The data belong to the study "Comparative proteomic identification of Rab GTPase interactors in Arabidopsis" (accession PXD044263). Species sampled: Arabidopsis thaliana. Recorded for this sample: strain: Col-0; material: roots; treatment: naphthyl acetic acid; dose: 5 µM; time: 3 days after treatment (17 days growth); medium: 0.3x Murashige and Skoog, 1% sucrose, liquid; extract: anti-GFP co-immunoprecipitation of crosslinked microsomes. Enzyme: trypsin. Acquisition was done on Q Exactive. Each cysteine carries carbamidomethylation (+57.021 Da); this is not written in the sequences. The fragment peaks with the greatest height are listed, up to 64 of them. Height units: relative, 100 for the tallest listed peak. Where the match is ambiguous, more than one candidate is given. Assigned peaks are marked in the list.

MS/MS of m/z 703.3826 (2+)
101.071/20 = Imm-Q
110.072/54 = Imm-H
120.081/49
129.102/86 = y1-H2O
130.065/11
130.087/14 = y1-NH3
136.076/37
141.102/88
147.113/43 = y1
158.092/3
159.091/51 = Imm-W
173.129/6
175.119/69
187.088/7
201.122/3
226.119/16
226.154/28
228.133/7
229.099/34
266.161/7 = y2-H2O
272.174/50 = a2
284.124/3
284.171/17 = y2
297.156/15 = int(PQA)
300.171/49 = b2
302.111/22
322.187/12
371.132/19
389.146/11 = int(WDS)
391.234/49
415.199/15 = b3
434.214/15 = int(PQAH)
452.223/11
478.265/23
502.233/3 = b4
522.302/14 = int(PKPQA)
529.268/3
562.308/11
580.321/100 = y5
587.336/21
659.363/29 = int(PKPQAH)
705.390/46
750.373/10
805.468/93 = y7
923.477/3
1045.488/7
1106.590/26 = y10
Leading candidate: IWDSVPKPQAHK 99%
Mods: none
Chemical formula: C65H100N18O17
Error: -0.5 ppm
Matched intensity: 54%
Bonds covered: 7 of 11
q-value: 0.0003
Order not shown by the fragments: I1-W2, P6-K7, P8-A10